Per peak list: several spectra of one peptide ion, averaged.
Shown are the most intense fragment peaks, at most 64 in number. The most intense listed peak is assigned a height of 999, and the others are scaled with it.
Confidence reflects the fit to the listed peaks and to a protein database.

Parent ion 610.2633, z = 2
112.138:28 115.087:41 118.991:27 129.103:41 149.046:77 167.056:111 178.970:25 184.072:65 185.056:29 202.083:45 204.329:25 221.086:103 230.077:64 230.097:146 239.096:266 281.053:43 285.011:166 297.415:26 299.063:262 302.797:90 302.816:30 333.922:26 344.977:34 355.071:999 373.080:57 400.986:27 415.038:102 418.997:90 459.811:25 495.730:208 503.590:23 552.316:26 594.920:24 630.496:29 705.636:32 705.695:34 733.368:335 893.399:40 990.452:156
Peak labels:
m/z 733.37: y7
m/z 893.40: y8
m/z 990.45: y9
m/z 495.73: y9^2+
m/z 230.08: b2
m/z 129.10: y1-18
m/z 202.08: a2
Proposed sequence: NDPC(+57.02)PC(+57.02)GSGKK
ID confidence: high, 90%
Elemental formula: C47H78N16O18S2 | Intensity explained: 22% | Order not shown by the fragments: N1-D2, P5-K11

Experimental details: The specimen is from Escherichia coli. MS2 fragmentation method: HCD.